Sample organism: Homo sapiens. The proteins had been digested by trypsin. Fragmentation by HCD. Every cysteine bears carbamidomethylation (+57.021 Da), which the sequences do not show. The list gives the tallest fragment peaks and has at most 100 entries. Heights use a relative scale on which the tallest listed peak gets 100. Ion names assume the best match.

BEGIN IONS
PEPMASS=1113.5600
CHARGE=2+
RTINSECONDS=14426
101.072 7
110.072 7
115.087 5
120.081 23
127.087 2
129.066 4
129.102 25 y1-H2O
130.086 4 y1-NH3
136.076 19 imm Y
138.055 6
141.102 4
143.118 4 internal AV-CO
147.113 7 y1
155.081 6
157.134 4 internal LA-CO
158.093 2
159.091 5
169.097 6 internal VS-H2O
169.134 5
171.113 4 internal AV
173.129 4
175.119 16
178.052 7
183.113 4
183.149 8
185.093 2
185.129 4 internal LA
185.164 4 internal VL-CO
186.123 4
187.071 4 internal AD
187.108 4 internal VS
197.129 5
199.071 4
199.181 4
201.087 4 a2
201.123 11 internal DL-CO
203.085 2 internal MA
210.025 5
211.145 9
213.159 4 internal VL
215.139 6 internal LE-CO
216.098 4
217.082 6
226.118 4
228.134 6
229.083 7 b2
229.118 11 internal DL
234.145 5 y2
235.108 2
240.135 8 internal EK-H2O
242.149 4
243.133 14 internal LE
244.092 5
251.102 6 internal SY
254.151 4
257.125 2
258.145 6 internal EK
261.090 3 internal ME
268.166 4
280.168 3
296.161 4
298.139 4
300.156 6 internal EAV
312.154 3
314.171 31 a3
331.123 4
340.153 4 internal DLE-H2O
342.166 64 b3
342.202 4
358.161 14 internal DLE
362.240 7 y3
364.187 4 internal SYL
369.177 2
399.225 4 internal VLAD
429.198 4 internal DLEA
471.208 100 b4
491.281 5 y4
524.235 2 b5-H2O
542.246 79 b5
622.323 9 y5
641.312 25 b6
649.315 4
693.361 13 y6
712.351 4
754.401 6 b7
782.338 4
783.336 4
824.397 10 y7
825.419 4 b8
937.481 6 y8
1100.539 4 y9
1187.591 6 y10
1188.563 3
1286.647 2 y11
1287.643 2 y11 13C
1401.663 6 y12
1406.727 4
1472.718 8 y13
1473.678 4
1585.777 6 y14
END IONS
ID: [+42.0106]-ADLEAVLADVSYLMAMEKSK
Certainty: secure, 99%
Close rivals: n/a
Mods: acetylation on the N-terminus | Calculated monoisotopic mass: 2225.0960 Da | Precursor error: +4.3 ppm | Bond coverage: 18 of 19 | Residues whose order the peaks leave open: A1-D2